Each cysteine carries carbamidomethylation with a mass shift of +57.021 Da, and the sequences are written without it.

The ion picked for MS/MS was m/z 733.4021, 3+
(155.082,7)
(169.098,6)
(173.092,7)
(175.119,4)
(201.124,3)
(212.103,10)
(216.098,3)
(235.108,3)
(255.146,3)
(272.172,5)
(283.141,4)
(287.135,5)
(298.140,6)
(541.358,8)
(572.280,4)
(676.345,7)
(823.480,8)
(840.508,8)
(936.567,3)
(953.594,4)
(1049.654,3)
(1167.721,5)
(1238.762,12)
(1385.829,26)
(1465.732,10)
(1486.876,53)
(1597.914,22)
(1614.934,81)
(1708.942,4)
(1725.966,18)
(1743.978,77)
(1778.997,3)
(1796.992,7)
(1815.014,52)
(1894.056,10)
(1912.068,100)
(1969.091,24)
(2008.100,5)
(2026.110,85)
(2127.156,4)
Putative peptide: ATGGPAEQTFATLIGLELRPR (firm, 99%)
Molecular formula: C97H160N28O30 | Error: -0.5 ppm | Intensity explained: 95% | Backbone bonds with an ion: 16 of 20 | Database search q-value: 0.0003 | Protein: Hydrolase (SRIMR7_13515, A0ABY3YZ94) | Protein positions: 375-395 | Neutral mass: 2197.184 Da | Order taken from the database: T12-L13, G15-E17, L18-R19
Fragment annotation:
ion	m/z
y1	175.119
y2	272.172
y4	541.358
y7	840.508
y8	953.594
y10	1167.721
y11	1238.762
y12	1385.829
y13	1486.876
y14	1614.934
y15	1743.978
y16	1815.014
y17	1912.068
y18	1969.091
y19	2026.110
y20	2127.156
b2	173.092
b4	287.135
y2-NH3	255.146
y7-NH3	823.480
y8-NH3	936.567
y9-NH3	1049.654
y14-NH3	1597.914
y15-H2O	1725.966
y16-H2O	1796.992
y17-H2O	1894.056
y19-H2O	2008.100
b2-H2O	155.082
b3-H2O	212.103
internal PA	169.098
internal TGG	216.098
internal GGPA	283.141
internal PAE	298.140

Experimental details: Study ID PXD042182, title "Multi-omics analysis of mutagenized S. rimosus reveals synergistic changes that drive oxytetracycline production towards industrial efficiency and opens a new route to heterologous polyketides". Taxon: Streptomyces rimosus subsp. rimosus. Experimental condition: material: cells. Enzyme: trypsin. The spectra were recorded on Q Exactive HF. The peak lists were processed by MaxQuant, which moves fragments of known charge to their 1+ m/z.